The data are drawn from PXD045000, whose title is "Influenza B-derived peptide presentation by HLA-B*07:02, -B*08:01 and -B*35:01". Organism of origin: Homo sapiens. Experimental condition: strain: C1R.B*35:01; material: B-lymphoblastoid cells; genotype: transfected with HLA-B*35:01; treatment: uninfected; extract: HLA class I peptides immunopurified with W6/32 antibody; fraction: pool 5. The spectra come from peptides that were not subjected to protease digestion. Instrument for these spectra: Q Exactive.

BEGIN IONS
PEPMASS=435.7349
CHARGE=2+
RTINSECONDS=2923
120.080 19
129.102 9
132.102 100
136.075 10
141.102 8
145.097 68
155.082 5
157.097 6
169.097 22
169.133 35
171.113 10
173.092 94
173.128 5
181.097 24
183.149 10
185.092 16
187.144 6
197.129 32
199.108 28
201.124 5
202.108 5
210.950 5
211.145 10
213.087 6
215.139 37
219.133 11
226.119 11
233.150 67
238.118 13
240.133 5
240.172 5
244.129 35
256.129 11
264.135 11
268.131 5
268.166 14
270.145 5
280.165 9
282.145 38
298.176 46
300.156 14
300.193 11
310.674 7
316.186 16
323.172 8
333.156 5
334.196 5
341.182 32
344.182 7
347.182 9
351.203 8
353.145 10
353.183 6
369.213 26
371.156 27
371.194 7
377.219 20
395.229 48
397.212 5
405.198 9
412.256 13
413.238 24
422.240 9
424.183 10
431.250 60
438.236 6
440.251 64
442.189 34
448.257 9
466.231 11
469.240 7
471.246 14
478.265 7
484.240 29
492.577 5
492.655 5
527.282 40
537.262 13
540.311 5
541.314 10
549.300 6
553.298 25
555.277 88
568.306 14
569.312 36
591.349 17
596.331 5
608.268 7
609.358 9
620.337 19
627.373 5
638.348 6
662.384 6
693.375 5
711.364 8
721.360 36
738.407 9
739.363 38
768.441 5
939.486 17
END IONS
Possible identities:
1) DLGPTAPSL [55%]
2) LPSADAPSL [20%]
The evidence is split between these peptides.
Fragment ions for the first candidate: y1 = 132.102, a2 = 201.124, y2 = 219.133, internal GPT-H2O = 238.118, internal GPT = 256.129, b3-H2O = 268.131, internal LGP = 268.166, internal PTA = 270.145, y3-H2O = 298.176, y3 = 316.186, y4-H2O = 369.213, b5-H2O = 466.231, b5 = 484.240, a6 = 527.282, b6-H2O = 537.262, b6 = 555.277, a8 = 711.364, b8 = 739.363
Probable second peptide in the scan: TAAPVPTTL, charge 2, m/z 435.75; its peaks: b2 = 173.092, y2 = 233.150, b3 = 244.129, y3 = 334.196, b4 = 341.182, y4 = 431.250, b5 = 440.251, y6 = 627.373, b7 = 638.348